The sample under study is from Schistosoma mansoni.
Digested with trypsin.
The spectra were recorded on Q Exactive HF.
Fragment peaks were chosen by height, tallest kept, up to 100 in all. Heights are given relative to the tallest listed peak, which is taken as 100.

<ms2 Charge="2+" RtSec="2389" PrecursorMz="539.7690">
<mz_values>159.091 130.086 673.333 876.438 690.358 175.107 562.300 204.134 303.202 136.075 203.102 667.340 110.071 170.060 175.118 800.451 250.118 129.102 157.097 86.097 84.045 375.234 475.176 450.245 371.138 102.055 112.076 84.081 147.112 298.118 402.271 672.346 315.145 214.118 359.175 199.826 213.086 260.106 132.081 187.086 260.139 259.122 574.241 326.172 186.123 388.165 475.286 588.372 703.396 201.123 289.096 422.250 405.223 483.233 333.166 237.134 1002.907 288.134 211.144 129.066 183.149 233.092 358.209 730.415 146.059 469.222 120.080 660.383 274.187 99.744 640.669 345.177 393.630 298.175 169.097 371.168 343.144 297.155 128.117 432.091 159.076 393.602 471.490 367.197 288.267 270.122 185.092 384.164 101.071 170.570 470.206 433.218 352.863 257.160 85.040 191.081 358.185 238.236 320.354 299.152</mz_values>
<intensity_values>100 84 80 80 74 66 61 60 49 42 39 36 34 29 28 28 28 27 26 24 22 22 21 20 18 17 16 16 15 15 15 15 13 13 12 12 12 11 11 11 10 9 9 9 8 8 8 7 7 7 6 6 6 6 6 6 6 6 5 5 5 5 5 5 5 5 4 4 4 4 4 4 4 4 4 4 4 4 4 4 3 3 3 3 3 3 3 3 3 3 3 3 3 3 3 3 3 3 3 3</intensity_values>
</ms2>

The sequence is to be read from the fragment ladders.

Precursor record: m/z 539.7690 | charge 2+ | neutral mass 1077.523 Da.

In the y series, reading runs from the C-terminus and begins at water plus a proton (19.018):
y1 147.112: +128.094 = K
y2 204.134: +57.022 = G
y3 303.202: +99.068 = V
y4 402.271: +99.069 = V
y5 562.300: +160.029 = C(+57.02)
y6 690.358: +128.058 = Q
y7 876.438: +186.080 = W
Step from the last y ion to MH+: 202.09 = a gap, perhaps A + M, or T + T

That gives [202.09 Da]WQC[Carbamidomethyl]VVGK; these steps do not settle the rest.

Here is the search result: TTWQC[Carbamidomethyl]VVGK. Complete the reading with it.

The gap of 202.09 is TT, calculated 202.095.
Whole peptide: calculated 1077.528 Da, measured 1077.523.

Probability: 99%
Assignments: 147.112 [y1] | 204.134 [y2] | 303.202 [y3] | 402.271 [y4] | 562.300 [y5] | 690.358 [y6] | 876.438 [y7] | 203.102 [b2] | 129.102 [y1-H2O] | 130.086 [y1-NH3] | 186.123 [y2-H2O] | 673.333 [y6-NH3] | 185.092 [b2-H2O] | 371.168 [b3-H2O] | 175.107 [a2] | 157.097 [int(VG)] | 260.106 [int(C[Carbamidomethyl]V)] | 260.139 [int(TW-CO)] | 270.122 [int(TW-H2O)] | 288.134 [int(TW)] | 289.096 [int(QC[Carbamidomethyl])] | 315.145 [int(WQ)] | 359.175 [int(C[Carbamidomethyl]VV)] | 388.165 [int(QC[Carbamidomethyl]V)] | 475.176 [int(WQC[Carbamidomethyl])] | 574.241 [int(WQC[Carbamidomethyl]V)] | 84.045 [imm(Q-NH3)] | 84.081 [imm(K-NH3)] | 101.071 [imm(Q)] | 159.091 [imm(W)]
Probable co-eluting peptide: VNVHPLSTTEYTVR, 3+, precursor 539.28. Ions: 175.118 [y1] | 214.118 [b2] | 274.187 [y2] | 375.234 [y3] | 450.245 [b4] | 660.383 [b6] | 667.340 [y5]